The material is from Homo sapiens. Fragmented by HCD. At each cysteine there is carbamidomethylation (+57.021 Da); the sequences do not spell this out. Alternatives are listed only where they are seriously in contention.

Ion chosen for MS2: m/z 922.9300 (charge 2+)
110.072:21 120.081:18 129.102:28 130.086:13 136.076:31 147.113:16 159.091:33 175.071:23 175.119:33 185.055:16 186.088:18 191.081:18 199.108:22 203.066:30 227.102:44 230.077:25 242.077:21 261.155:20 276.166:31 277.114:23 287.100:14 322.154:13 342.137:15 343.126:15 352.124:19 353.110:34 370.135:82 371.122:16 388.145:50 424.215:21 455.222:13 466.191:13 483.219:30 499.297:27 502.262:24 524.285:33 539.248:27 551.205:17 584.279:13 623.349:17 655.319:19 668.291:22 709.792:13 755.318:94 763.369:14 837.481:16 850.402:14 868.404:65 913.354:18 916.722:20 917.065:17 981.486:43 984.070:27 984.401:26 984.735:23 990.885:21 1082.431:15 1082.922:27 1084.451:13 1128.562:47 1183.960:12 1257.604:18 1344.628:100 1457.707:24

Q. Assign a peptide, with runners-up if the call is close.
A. DNGTISEFILSEDYNK
ID confidence: very high

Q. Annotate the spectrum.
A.
- 120.08: Imm-F
- 129.10: y1-H2O
- 130.09: y1-NH3
- 136.08: Imm-Y
- 147.11: y1
- 230.08: b2
- 261.16: y2
- 287.10: b3
- 370.14: b4-H2O
- 371.12: b4-NH3
- 388.15: b4
- 424.22: y3
- 483.22: b5-H2O
- 539.25: y4
- 668.29: y5
- 755.32: y6
- 850.40: y7-H2O
- 868.40: y7
- 981.49: y8
- 1128.56: y9
- 1257.60: y10
- 1344.63: y11
- 1457.71: y12

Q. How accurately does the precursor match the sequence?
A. The calculated m/z is 922.9311, so the error is -1.2 ppm.

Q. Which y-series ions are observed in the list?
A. y1, y2, y3, y4, y5, y6, y7, y8, y9, y10, y11 and y12.

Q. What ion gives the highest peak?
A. For m/z 1344.628, the assignment is y11: the last 11 residues (SEFILSEDYNK), charge 1+.